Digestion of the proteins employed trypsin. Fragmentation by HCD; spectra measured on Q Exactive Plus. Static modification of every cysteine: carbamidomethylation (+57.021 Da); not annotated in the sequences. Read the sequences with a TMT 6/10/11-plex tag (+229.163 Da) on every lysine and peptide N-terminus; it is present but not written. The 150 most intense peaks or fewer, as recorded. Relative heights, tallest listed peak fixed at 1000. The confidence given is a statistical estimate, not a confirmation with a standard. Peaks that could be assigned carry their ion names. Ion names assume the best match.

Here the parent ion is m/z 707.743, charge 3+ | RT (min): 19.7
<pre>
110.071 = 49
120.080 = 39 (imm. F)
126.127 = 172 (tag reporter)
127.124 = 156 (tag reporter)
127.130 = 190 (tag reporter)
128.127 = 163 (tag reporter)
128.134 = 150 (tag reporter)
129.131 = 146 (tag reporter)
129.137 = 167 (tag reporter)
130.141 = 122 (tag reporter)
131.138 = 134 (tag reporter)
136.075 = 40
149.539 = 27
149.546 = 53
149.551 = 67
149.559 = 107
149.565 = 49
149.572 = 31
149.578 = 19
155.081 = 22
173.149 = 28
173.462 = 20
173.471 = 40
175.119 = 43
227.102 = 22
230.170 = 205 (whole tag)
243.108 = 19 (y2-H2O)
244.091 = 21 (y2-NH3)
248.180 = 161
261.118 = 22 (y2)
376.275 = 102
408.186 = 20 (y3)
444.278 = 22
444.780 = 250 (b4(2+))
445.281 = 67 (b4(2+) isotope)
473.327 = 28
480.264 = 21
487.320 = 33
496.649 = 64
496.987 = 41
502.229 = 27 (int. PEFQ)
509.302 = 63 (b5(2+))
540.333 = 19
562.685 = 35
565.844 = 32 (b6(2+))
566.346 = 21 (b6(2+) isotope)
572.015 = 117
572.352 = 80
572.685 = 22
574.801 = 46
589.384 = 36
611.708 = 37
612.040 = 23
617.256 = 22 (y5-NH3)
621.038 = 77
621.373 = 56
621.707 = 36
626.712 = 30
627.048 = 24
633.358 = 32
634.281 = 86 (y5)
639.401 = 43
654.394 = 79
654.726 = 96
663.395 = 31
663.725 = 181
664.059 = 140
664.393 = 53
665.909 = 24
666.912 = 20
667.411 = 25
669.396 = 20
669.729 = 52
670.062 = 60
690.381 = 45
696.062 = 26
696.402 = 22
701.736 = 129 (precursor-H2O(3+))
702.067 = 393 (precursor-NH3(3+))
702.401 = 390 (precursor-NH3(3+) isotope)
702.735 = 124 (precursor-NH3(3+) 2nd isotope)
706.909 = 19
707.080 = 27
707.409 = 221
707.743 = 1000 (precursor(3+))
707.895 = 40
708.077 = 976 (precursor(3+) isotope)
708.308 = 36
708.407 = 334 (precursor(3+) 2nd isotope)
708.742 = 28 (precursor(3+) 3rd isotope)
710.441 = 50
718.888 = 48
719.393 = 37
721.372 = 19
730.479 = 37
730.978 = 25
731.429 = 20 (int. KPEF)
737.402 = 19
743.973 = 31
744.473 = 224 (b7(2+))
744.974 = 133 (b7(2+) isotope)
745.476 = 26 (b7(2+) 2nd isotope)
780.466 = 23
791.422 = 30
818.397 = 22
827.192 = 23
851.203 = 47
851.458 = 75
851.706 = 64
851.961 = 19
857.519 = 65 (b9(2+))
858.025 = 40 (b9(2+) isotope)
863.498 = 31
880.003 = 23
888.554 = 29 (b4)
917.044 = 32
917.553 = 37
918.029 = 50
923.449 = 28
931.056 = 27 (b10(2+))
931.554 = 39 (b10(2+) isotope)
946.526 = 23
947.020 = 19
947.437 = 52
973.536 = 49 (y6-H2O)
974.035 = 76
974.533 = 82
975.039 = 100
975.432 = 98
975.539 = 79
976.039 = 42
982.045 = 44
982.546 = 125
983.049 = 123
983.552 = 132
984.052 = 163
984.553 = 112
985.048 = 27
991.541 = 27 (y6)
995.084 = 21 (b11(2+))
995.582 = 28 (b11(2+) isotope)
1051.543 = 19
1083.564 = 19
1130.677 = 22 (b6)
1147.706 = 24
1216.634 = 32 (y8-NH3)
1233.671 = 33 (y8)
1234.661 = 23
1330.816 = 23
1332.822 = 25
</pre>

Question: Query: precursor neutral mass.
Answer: A neutral mass of 2120.207 Da follows from (m/z − 1.00728) × 3.

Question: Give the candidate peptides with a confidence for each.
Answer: SKVDELKPEFQN
P(correct): 99%

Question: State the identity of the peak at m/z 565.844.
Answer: m/z: 565.844 | Ion: b6(2+) | Description: the first 6 residues (SKVDEL), charge 2+

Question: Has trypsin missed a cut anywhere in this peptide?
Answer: No cut occurred after K2, so the count is 1.